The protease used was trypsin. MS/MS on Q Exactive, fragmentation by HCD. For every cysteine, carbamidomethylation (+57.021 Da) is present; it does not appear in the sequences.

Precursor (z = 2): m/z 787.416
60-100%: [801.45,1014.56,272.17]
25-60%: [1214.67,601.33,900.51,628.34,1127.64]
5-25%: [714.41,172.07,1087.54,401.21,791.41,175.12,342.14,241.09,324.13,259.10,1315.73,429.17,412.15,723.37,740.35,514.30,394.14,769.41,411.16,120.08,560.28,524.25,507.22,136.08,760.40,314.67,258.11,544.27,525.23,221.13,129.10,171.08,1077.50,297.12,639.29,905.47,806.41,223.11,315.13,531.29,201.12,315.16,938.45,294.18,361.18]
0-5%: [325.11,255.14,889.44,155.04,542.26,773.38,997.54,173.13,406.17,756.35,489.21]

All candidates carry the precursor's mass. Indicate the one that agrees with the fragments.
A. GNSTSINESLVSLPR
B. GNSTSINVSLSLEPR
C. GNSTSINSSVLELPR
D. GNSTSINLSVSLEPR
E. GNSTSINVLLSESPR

GNSTSINVSLSLEPR, listed as B. For the b and y ions, the match counts are 10 for A, 15 for B, 11 for C, 13 for D and 12 for E.

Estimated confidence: 0.99
Assignments:
b2-NH3 155.04
b2 172.07
internal-SI-CO 173.13
y1 175.12
internal-SI 201.12
b3-H2O 241.09
y2-NH3 255.14
b3 259.10
y2 272.17
b4-H2O 342.14
y3 401.21
b5-H2O 429.17
y4 514.30
b6-H2O 542.26
y5 601.33
y6 714.41
b8-NH3 756.35
b8 773.38
y7 801.45
y8 900.51
y9-NH3 997.54
y9 1014.56
y10 1127.64
y11 1214.67
y12 1315.73